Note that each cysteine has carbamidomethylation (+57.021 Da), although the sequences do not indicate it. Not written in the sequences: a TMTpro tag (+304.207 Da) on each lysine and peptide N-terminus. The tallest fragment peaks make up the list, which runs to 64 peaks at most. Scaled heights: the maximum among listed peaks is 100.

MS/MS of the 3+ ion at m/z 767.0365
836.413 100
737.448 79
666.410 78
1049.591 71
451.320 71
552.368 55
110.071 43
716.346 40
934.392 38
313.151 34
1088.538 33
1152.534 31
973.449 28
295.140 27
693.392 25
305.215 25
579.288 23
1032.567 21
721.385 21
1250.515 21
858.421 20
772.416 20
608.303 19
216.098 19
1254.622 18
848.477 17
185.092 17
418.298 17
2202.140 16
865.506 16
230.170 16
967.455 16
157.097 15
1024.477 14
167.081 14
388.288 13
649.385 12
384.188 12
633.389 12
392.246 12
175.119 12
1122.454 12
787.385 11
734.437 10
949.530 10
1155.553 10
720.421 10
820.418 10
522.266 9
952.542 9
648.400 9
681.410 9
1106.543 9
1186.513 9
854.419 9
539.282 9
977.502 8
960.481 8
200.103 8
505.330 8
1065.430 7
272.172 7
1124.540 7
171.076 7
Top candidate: SM(ox)S(ph)LDMGQPSQANTK
ID confidence: almost certain
Formula: C79[13C]14H158N21[15N]4O35PS2 | Monoisotopic mass: 2298.0882 Da | Matched intensity: 67% | Backbone bonds with an ion: 12 of 14 | Organism: Rattus norvegicus | Neutral mass: 2298.088 Da | Order taken from the database: S3-D5
Peak assignments:
mz,ion
157.097,internal-PS-CO
167.081,internal-PS-H2O
185.092,internal-PS
200.103,internal-QA
216.098,internal-SQ
295.140,internal-QPS-H2O
305.215,cleaved tag
313.151,internal-QPS
384.188,internal-PSQA
392.246,b1
451.320,y1
539.282,b2
552.368,y2
608.303,b3-H3PO4
648.400,y3-H2O
649.385,y3-NH3
666.410,y3
720.421,y4-NH3
721.385,b4-H3PO4
737.448,y4
836.413,b5-H3PO4
848.477,y5-NH3
865.506,y5
934.392,b5
952.542,y6
967.455,b6-H3PO4
1024.477,b7-H3PO4
1032.567,y7-NH3
1049.591,y7
1065.430,b6
1122.454,b7
1152.534,b8-H3PO4
1186.513,b8-CH4SO
1250.515,b8

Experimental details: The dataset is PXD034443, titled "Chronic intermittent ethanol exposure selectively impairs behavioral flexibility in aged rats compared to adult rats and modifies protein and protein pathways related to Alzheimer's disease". Derived from Rattus norvegicus. The sample: material: hippocampus; time: young adult (8 weeks old at start); extract: phosphopeptide enrichment; tmt mix: ethanol gavage and water gavage rats; fraction: 3. Cleavage enzyme: trypsin. MS/MS acquired on Q Exactive HF.